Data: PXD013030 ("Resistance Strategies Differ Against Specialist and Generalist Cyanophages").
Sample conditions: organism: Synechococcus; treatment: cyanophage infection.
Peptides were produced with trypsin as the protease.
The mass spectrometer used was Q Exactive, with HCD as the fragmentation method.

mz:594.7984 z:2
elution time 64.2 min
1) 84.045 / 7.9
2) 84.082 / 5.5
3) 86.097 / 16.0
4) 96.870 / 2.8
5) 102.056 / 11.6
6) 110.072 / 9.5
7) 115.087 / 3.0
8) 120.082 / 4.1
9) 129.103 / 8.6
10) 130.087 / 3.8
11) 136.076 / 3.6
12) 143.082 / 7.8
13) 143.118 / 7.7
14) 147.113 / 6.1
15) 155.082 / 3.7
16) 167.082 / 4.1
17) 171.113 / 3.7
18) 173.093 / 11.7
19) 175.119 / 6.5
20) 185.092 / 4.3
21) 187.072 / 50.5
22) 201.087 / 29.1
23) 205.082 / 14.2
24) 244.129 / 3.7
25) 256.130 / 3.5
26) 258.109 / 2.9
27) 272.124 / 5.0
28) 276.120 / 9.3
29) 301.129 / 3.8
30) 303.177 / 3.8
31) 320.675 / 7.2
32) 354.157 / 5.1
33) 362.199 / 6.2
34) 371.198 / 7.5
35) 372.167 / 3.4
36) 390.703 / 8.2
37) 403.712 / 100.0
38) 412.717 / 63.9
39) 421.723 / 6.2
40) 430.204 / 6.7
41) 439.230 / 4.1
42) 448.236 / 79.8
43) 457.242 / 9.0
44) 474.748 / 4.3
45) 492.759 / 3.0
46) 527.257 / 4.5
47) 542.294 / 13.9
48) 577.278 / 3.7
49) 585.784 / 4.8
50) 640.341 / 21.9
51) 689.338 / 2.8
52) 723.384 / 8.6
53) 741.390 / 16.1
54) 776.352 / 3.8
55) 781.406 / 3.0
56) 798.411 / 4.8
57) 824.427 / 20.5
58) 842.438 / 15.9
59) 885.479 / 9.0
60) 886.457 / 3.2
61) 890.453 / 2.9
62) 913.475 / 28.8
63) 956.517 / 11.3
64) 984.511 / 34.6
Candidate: [+57.0215]-RSEPLTTAAEG
Est. probability: 0.45
Alternatives: RSE[+57.0215]PLTTAAEG 0.20
Positional isomers that this scan does not fully resolve.
Measured neutral mass: 1187.582 Da
Peaks accounted for, assuming the first: E-H2O immonium at 84.045, L/I immonium at 86.097, E immonium at 102.056, int AA-CO at 115.087, int AA at 143.082, int TA-H2O at 155.082, int TA at 173.093, y2-H2O at 187.072, int AE at 201.087, y2 at 205.082, int TAA at 244.129, y3-H2O at 258.109, int AAE at 272.124, y3 at 276.120, b5++ at 320.675, b6++ at 371.198, b7-H2O++ at 412.717, b7++ at 421.723, b3 at 430.204, b8-H2O++ at 448.236, b8++ at 457.242, b9++ at 492.759, b4 at 527.257, b5 at 640.341, b6-H2O at 723.384, b6 at 741.390, b7-H2O at 824.427, b7 at 842.438, a8 at 885.479, b8 at 913.475, a9 at 956.517, b9 at 984.511